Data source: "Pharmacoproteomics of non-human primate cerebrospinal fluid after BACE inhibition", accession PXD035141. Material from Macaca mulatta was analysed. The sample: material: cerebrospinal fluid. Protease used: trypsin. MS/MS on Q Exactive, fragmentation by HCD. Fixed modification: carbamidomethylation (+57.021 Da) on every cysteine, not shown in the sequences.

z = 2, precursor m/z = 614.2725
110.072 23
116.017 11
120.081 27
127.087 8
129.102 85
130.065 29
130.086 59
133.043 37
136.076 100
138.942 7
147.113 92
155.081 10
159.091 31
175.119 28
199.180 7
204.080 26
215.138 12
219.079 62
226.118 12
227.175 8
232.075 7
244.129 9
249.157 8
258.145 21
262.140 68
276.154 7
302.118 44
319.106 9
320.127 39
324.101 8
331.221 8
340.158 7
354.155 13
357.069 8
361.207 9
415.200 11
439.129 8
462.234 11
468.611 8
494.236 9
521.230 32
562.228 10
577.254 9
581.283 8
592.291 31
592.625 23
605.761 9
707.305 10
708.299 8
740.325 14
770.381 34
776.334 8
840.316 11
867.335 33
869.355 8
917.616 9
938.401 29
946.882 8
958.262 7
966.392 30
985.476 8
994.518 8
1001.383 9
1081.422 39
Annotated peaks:
  147.113 y1
  129.102 y1-H2O
  262.140 y2
  130.086 y1-NH3
  1081.422 b8
  133.043 C(cam) immonium
  867.335 b6
  521.230 b4
  159.091 W immonium
  966.392 b7
  120.081 F immonium
  354.155 b5++
  707.305 b5
  605.761 p-NH3++
  244.129 y2-H2O
  361.207 y3
Proposed peptide: RGFCWCVDK - firm
Mods: only the fixed ones; Chemical formula: C53H78N16O14S2; Theoretical neutral mass: 1226.5325 Da; Mass error: -1.7 ppm; Intensity explained: 42%; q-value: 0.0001; Stretches of unproven order: R1-C4